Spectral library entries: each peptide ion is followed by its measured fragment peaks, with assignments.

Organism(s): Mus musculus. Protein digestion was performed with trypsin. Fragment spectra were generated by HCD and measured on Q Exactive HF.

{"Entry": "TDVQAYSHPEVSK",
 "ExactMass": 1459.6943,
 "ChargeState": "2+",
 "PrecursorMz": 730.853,
 "x": [129.102, 130.086, 136.075, 147.113, 158.092, 171.076, 175.119, 187.108, 189.087, 198.087, 204.134, 214.154, 216.097, 217.082, 227.102, 228.133, 234.144, 244.092, 245.131, 246.155, 287.135, 315.129, 316.148, 317.218, 326.171, 333.212, 343.161, 372.224, 386.203, 414.197, 416.212, 416.285, 417.216, 418.225, 444.206, 515.246, 528.289, 559.299, 564.279, 564.767, 616.386, 623.783, 644.374, 668.329, 682.356, 696.367, 698.287, 713.401, 714.385, 722.331, 722.820, 783.398, 784.385, 812.461, 835.349, 890.320, 946.463, 947.454, 991.436, 1017.496, 1128.539, 1145.558, 1219.482, 1246.562],
 "RelativeIntensity": [312, 134, 107, 231, 81, 157, 497, 76, 136, 95, 316, 98, 85, 539, 80, 263, 223, 81, 82, 999, 86, 248, 178, 300, 81, 89, 85, 312, 131, 458, 222, 77, 238, 128, 130, 78, 136, 578, 86, 113, 86, 193, 93, 107, 96, 152, 128, 212, 338, 92, 98, 205, 86, 137, 259, 114, 290, 147, 156, 379, 167, 161, 100, 194],
 "ion": ["y1-H2O", "y1-NH3", "Imm-Y", "y1", "", "", "", "", "a2", "", "", "", "", "b2", "", "", "y2", "", "", "", "", "", "b3", "", "int(PEV)", "y3", "int(DVQ)", "", "", "int(DVQA)", "a4", "", "", "", "b4", "b5", "", "", "y10-H2O++", "y10-NH3++", "", "", "", "", "", "y6", "", "", "", "", "", "y7", "", "", "", "", "y8", "", "", "y9", "y10-NH3", "y10", "", ""]}
Posterior probability: 99%

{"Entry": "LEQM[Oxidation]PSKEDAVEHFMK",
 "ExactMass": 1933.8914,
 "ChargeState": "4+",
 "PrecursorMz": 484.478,
 "x": [120.081, 129.066, 129.102, 130.086, 136.075, 143.118, 144.065, 147.112, 157.097, 167.081, 173.128, 175.118, 178.050, 185.092, 187.144, 189.086, 195.076, 197.128, 199.071, 199.180, 201.122, 212.103, 213.087, 215.138, 216.134, 217.081, 222.086, 233.095, 240.097, 243.134, 244.165, 249.098, 258.107, 258.143, 259.073, 267.107, 272.170, 278.152, 285.135, 288.203, 313.185, 345.220, 387.131, 394.122, 414.174, 425.220, 474.266, 546.297, 557.256, 562.279, 628.294, 637.329, 673.313, 691.322, 706.353, 709.338, 740.341, 750.410, 751.426, 790.393, 835.397, 861.438, 976.454, 1105.489],
 "RelativeIntensity": [510, 313, 999, 422, 362, 148, 150, 551, 101, 245, 130, 338, 93, 125, 92, 177, 331, 125, 155, 211, 124, 127, 87, 559, 132, 154, 86, 119, 363, 144, 192, 119, 106, 91, 90, 167, 219, 253, 175, 84, 156, 109, 122, 83, 166, 244, 220, 100, 143, 256, 140, 468, 101, 304, 142, 168, 207, 228, 113, 151, 97, 128, 129, 119],
 "ion": ["Imm-F", "", "y1-H2O", "y1-NH3", "", "", "", "y1", "", "", "", "", "", "", "", "", "", "", "", "", "", "", "", "a2", "", "", "", "", "", "b2", "", "", "", "", "", "", "", "y2", "", "", "int(PSK)", "", "", "", "int(EHF)", "y3", "", "", "int(PSKED)", "y4", "int(PSKEDA)", "", "y5-H2O", "y5", "", "y12++", "", "", "", "y6", "", "", "y8", "y9"]}
Posterior probability: 99%

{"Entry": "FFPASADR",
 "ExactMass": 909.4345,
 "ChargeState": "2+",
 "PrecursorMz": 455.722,
 "x": [120.081, 129.102, 141.102, 156.113, 157.133, 158.092, 169.097, 175.118, 230.076, 256.128, 267.148, 271.176, 273.117, 282.181, 288.202, 308.655, 319.649, 326.143, 342.212, 352.525, 359.237, 361.181, 364.206, 366.670, 367.532, 375.183, 390.869, 396.544, 396.877, 397.198, 402.220, 402.553, 402.887, 405.873, 410.890, 411.222, 416.895, 417.229, 428.882, 429.217, 432.693, 434.558, 434.888, 435.223, 439.265, 440.561, 440.895, 441.227, 442.191, 448.213, 449.226, 459.238, 459.740, 480.752, 489.263, 501.775, 519.250, 527.354, 539.303, 584.389, 598.289, 599.280, 616.302, 710.406],
 "RelativeIntensity": [999, 40, 209, 30, 29, 92, 291, 651, 33, 36, 288, 115, 41, 61, 49, 191, 34, 52, 49, 33, 42, 39, 35, 28, 36, 86, 36, 87, 53, 41, 272, 180, 53, 38, 31, 35, 44, 42, 41, 37, 47, 65, 63, 57, 221, 123, 106, 35, 45, 295, 59, 32, 36, 38, 74, 31, 425, 42, 36, 63, 36, 42, 626, 60],
 "ion": ["Imm-F", "", "int(PA-CO)", "", "", "y1-NH3", "int(PA)", "y1", "", "int(PAS)", "a2", "", "y2-NH3", "", "", "y6++", "", "", "", "", "", "y3", "", "", "", "", "", "", "", "", "", "", "", "", "", "", "", "", "", "", "", "", "", "", "", "", "", "", "int(PASAD)", "y4", "", "", "", "", "", "", "y5", "", "", "", "y6-H2O", "y6-NH3", "y6", ""]}
Posterior probability: 99%

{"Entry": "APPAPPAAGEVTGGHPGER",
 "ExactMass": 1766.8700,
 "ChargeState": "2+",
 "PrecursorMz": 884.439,
 "x": [120.081, 128.072, 129.102, 136.076, 141.102, 147.112, 169.097, 171.077, 171.636, 172.072, 173.090, 175.118, 188.103, 195.113, 213.085, 244.165, 257.512, 266.148, 272.171, 300.118, 304.956, 304.997, 309.190, 337.185, 367.168, 406.061, 434.245, 458.233, 556.271, 656.328, 657.339, 716.348, 804.401, 808.415, 810.353, 820.378, 848.923, 867.427, 909.453, 913.440, 1042.484, 1095.522, 1114.527, 1166.555, 1183.568, 1325.651, 1326.656, 1334.637, 1431.702, 1432.678, 1502.745, 1599.784],
 "RelativeIntensity": [71, 41, 253, 47, 359, 69, 379, 45, 42, 53, 46, 359, 45, 78, 43, 55, 39, 460, 57, 89, 122, 80, 160, 332, 53, 49, 47, 74, 81, 100, 56, 999, 84, 169, 55, 55, 295, 71, 59, 52, 55, 64, 69, 65, 440, 82, 84, 220, 665, 231, 64, 390],
 "ion": ["", "", "", "", "a2", "", "b2", "", "", "", "", "y1", "", "int(PP)", "", "", "", "b3", "", "", "", "", "a4", "b4", "", "", "b5", "y4", "", "", "", "y15++", "", "", "", "", "y18++", "", "y9", "", "", "y11", "", "y12", "", "", "", "y14", "y15", "", "y16", "y17"]}
Posterior probability: 99%

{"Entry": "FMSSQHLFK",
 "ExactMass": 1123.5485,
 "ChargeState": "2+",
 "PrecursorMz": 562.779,
 "x": [120.080, 129.102, 130.065, 130.086, 136.076, 141.102, 147.112, 158.094, 159.091, 169.133, 170.059, 173.128, 175.118, 185.164, 197.127, 199.179, 201.122, 203.097, 203.117, 203.139, 217.133, 219.148, 221.964, 221.990, 223.154, 225.096, 226.156, 227.175, 235.143, 242.146, 244.164, 245.127, 251.121, 251.148, 279.113, 294.179, 304.979, 407.267, 412.190, 428.729, 440.185, 489.246, 525.284, 526.294, 528.321, 544.319, 553.267, 579.255, 584.257, 612.332, 613.319, 635.271, 684.308, 700.330, 734.340, 757.393, 759.411, 846.440, 856.454, 861.448, 897.407, 927.496, 977.482, 1139.545],
 "RelativeIntensity": [707, 368, 50, 144, 196, 51, 142, 130, 39, 45, 29, 32, 190, 36, 91, 105, 27, 43, 999, 30, 26, 36, 44, 77, 28, 29, 25, 37, 35, 24, 27, 28, 469, 84, 30, 117, 44, 27, 90, 84, 160, 26, 128, 25, 31, 46, 196, 29, 33, 35, 32, 31, 34, 41, 25, 78, 41, 261, 115, 45, 86, 27, 36, 24],
 "ion": ["Imm-F", "y1-H2O", "", "y1-NH3", "", "", "y1", "", "", "", "", "", "", "", "", "", "", "", "", "", "", "", "", "", "", "", "", "", "", "", "", "", "a2", "", "b2", "y2", "", "y3", "", "", "int(SSQH)", "y8++", "", "", "", "y4", "", "", "", "", "", "", "", "", "", "", "y6", "y7", "", "", "", "", "y8", ""]}
Posterior probability: 99%

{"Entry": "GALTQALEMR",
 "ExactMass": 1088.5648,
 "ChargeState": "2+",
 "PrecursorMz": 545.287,
 "x": [120.081, 129.065, 129.102, 130.086, 136.075, 142.122, 147.113, 152.107, 157.133, 158.092, 169.133, 173.128, 175.118, 185.092, 185.127, 187.143, 195.076, 197.128, 200.102, 201.122, 212.101, 214.154, 215.138, 230.112, 233.164, 240.097, 242.149, 243.132, 258.143, 283.139, 286.175, 289.133, 296.159, 301.149, 306.158, 311.133, 313.186, 314.169, 325.186, 338.178, 343.196, 365.188, 385.677, 400.164, 414.232, 417.190, 418.173, 424.218, 435.199, 436.208, 548.284, 619.204, 619.320, 729.369, 730.354, 747.378, 804.400, 830.414, 831.407, 848.424, 858.403, 889.489, 961.507, 962.526],
 "RelativeIntensity": [203, 147, 47, 21, 79, 26, 24, 29, 84, 111, 62, 187, 396, 50, 98, 151, 54, 216, 52, 53, 62, 53, 228, 260, 72, 25, 254, 54, 22, 27, 50, 137, 23, 113, 706, 25, 61, 26, 164, 23, 154, 95, 30, 32, 24, 33, 22, 52, 279, 33, 428, 27, 999, 110, 292, 759, 61, 27, 26, 946, 95, 31, 123, 22],
 "ion": ["", "b2", "", "", "", "", "", "", "int(AL-CO)", "y1-NH3", "", "", "y1", "", "int(AL)", "int(LT-CO)", "", "int(LT-H2O)", "int(QA)", "", "int(TQ-H2O)", "a3", "int(LT)", "int(TQ)", "", "", "b3", "int(LE)", "", "int(TQA-H2O)", "int(ALT)", "y2-NH3", "int(ALE-H2O)", "int(TQA)", "y2", "", "int(QAL)", "int(ALE)", "b4-H2O", "", "b4", "y6-H2O++", "", "", "int(ALTQ)", "y3-H2O", "y3-NH3", "", "y3", "", "y4", "", "y5", "y6-H2O", "y6-NH3", "y6", "", "y7-H2O", "", "y7", "", "", "y8", ""]}
Posterior probability: 99%